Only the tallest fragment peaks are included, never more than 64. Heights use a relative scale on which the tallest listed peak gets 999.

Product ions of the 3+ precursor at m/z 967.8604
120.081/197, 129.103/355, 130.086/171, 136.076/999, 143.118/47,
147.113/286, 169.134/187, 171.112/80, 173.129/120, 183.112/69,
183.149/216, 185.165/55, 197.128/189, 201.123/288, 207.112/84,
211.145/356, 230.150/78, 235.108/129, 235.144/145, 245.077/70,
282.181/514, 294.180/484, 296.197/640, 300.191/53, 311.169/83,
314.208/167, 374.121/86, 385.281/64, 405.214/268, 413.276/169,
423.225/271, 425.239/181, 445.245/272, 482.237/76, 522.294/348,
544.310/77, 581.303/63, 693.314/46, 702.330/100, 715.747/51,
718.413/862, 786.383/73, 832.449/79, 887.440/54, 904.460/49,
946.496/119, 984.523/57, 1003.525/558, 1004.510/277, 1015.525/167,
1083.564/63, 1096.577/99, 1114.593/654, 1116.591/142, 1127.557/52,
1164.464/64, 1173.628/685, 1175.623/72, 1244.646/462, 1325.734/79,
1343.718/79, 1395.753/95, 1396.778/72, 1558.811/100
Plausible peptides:
* ISLVDEETKVPLAYVAGLGNNPVVEFK (prob. 99%)
Modifications: none | Elemental formula: C133H213N31O41 | Precursor error: +2.0 ppm | Matched intensity: 91% | Bond coverage: 20 of 26 | Precursor neutral mass: 2900.559 Da | Order taken from the database: I1-S2, D5-E7, P11-A13, P22-V23
Peak labels:
120.081/197 (imm F), 129.103/355 (y1-H2O), 130.086/171 (y1-NH3), 136.076/999 (imm Y), 143.118/47 (int VA-CO),
147.113/286 (y1), 169.134/187 (int VP-CO), 171.112/80 (int VA), 173.129/120 (a2), 183.112/69 (b2-H2O),
183.149/216 (int PL-CO), 185.165/55 (?), 197.128/189 (int VP), 201.123/288 (b2), 207.112/84 (int AY-CO),
211.145/356 (int PL), 230.150/78 (int TK), 235.108/129 (int AY), 235.144/145 (?), 245.077/70 (int DE),
282.181/514 (int PLA), 294.180/484 (y2), 296.197/640 (b3-H2O), 300.191/53 (int SLV), 311.169/83 (int NPV),
314.208/167 (b3), 374.121/86 (int DEE), 385.281/64 (a4), 405.214/268 (y3-H2O), 413.276/169 (b4),
423.225/271 (y3), 425.239/181 (int PVVE), 445.245/272 (int PLAY), 482.237/76 (?), 522.294/348 (y4),
544.310/77 (int PLAYV), 581.303/63 (?), 693.314/46 (?), 702.330/100 (?), 715.747/51 (?),
718.413/862 (y6), 786.383/73 (b7), 832.449/79 (y7), 887.440/54 (b8), 904.460/49 (?),
946.496/119 (y8), 984.523/57 (?), 1003.525/558 (y9), 1004.510/277 (?), 1015.525/167 (b9),
1083.564/63 (b21-H2O(2+)), 1096.577/99 (b10-H2O), 1114.593/654 (b10), 1116.591/142 (y10), 1127.557/52 (?),
1164.464/64 (?), 1173.628/685 (y11), 1175.623/72 (?), 1244.646/462 (y12), 1325.734/79 (y13-H2O),
1343.718/79 (y13), 1395.753/95 (b13), 1396.778/72 (?), 1558.811/100 (b14)

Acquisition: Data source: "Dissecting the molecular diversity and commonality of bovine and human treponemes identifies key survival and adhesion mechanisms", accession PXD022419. Recorded for this sample: organism: Treponema pedis; material: cell pellet. The peptides come from proteins digested with trypsin. Instrument used: Q Exactive.